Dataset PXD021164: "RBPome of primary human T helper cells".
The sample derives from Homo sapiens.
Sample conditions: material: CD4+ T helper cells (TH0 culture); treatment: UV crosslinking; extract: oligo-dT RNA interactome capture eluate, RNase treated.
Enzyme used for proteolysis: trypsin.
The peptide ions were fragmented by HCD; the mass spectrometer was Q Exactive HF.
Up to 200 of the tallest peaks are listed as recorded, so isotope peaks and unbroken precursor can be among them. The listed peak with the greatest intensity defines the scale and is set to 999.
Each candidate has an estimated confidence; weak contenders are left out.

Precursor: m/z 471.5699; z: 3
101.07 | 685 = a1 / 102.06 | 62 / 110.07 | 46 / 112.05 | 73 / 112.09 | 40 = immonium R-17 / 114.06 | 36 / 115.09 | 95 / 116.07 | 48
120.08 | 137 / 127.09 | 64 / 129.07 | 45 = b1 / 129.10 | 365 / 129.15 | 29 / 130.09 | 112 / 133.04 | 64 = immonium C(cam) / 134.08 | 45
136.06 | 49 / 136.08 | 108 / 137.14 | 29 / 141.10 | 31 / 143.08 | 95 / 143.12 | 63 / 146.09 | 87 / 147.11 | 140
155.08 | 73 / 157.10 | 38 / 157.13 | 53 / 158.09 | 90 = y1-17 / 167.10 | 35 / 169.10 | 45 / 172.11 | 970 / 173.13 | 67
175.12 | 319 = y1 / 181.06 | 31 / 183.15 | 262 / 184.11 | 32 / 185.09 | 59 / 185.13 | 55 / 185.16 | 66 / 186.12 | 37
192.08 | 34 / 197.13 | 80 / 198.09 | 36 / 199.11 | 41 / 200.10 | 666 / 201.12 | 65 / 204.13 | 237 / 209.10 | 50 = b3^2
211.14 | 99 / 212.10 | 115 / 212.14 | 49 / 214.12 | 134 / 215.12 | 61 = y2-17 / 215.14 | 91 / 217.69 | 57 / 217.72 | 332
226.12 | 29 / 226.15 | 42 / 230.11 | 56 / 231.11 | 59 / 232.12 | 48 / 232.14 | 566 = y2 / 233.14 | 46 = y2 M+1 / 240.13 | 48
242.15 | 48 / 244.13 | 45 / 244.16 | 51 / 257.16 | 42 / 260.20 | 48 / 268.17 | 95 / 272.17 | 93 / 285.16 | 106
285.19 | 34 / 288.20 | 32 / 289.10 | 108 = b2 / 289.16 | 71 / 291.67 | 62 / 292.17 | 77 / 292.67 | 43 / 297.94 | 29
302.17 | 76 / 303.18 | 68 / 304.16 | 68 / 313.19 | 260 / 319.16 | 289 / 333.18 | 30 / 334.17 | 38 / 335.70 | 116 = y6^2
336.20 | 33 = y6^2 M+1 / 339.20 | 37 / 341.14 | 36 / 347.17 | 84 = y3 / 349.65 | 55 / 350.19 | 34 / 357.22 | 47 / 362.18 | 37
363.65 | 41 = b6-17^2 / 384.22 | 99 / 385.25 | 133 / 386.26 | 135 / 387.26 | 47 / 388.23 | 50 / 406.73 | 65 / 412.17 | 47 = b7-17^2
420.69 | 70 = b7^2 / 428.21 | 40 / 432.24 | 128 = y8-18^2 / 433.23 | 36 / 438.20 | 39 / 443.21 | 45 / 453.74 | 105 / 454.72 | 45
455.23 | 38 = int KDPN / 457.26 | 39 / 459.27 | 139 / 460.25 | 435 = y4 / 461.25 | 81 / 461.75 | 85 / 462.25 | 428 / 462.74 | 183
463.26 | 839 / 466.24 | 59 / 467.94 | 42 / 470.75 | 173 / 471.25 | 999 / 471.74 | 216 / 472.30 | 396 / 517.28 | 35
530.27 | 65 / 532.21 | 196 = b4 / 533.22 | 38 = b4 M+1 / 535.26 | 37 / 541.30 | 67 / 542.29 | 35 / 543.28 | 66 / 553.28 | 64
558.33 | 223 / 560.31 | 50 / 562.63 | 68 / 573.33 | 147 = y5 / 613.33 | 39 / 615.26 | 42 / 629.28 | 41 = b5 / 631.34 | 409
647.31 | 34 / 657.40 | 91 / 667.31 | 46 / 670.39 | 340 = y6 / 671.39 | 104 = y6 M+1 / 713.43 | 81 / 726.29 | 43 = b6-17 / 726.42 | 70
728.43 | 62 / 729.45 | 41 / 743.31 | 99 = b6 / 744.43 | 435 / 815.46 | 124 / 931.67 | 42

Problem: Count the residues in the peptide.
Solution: The peptide has 12 residues.

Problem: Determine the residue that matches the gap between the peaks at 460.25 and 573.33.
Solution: Gap of 113.08 observed, consistent with residue mass 113.08 for leucine or isoleucine (L/I).

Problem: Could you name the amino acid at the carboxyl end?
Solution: That is arginine (R).

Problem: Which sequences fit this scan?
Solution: (+57.02)-AC(+57.02)KDPNPIIDGR, very likely